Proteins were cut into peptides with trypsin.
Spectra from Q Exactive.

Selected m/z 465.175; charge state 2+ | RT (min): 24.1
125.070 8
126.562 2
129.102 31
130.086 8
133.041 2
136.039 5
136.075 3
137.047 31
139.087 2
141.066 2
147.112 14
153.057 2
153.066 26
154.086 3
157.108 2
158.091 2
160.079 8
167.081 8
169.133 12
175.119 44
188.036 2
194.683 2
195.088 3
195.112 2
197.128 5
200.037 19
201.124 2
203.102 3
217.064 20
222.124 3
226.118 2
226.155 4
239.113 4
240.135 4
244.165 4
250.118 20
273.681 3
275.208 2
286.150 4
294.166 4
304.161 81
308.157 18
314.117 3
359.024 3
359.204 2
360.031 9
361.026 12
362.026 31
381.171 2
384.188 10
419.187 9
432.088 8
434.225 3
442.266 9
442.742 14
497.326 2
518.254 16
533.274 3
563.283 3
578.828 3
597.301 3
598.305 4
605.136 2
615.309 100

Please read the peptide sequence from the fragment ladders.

The precursor at m/z 465.175 with charge 2+ has a neutral mass of 928.335 Da.

y ions, from the C-terminus, starting at water plus a proton (19.018):
y1 175.119: +156.101 = R
y2 304.161: +129.042 = E
y3 419.187: +115.026 = D
y4 518.254: +99.067 = V
y5 615.309: +97.055 = P
Difference between MH+ and the last y ion: 314.03 = a gap, not read here

What the steps support is [314.03]PVDER; they leave the rest open.

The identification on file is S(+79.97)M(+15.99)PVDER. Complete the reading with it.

S(+79.97)M(+15.99) accounts for the 314.03 gap (calc. 314.034).
Whole peptide: calculated 928.336 Da, measured 928.335.

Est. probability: 99%
Peak labels:
m/z 175.12: y1
m/z 304.16: y2
m/z 419.19: y3
m/z 518.25: y4
m/z 615.31: y5
m/z 308.16: y5^2
m/z 157.11: y1-H2O
m/z 158.09: y1-NH3
m/z 286.15: y2-H2O
m/z 597.30: y5-H2O
m/z 217.06: b2-H3PO4
m/z 314.12: b3-H3PO4
m/z 169.13: int. PV-CO
m/z 197.13: int. PV